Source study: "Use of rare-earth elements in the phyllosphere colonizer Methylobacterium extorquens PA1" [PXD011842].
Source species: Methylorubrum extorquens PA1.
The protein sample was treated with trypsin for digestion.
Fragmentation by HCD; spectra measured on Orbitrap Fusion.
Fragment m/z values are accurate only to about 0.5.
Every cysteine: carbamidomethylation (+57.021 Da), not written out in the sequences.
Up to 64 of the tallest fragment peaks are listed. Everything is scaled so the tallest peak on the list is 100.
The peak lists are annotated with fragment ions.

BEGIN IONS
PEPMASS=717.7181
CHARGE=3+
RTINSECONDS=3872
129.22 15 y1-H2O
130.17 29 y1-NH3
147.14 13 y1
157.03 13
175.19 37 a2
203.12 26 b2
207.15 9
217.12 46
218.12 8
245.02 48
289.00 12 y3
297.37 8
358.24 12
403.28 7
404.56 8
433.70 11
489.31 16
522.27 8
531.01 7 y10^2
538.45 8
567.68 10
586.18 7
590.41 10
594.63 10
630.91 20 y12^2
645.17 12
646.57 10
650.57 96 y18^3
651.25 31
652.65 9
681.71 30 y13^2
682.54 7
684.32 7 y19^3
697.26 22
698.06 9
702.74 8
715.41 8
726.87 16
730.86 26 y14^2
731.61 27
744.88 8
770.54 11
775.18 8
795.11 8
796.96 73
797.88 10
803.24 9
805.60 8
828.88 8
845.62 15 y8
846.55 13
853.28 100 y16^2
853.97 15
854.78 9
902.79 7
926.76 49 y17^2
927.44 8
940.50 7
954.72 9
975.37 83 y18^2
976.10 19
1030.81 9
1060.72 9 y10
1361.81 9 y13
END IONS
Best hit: TTPFIMVTAESKTENVIAAK
Estimated probability: 99%
Modified residues: none | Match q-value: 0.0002 | Source protein: Response regulator (BK022_06525, A0A1S1P7M1) | Position in protein: 81-100 | Precursor neutral mass: 2150.132 Da